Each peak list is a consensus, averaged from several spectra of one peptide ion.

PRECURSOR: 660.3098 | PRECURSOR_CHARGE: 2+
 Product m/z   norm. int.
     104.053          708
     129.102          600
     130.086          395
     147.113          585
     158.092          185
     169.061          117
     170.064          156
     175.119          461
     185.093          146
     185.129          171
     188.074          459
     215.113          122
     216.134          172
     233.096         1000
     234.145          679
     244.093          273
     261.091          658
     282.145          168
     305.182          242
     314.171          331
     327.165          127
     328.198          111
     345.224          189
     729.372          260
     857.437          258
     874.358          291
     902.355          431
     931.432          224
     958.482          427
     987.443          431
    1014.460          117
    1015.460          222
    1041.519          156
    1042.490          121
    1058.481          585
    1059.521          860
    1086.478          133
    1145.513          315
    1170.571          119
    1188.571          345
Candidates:
1. METTQTSTIASK, carrying a sodium ion in place of a proton (+21.982 Da) at an undetermined site (99%)
Source protein: Serine transporter SdaC (sdaC, P0AAD6)
Residues: 1-12
Protein's organism: Escherichia coli
Fragment annotation: 104.053 [immonium M], 233.096 [a2], 261.091 [b2], 327.165 [y3], 729.372 [y7], 857.437 [y8], 958.482 [y9], 1041.519 [y10-H2O], 1059.521 [y10], 1170.571 [y11-H2O], 1188.571 [y11]

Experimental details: Sample: Escherichia coli. Ion dissociation was performed by HCD.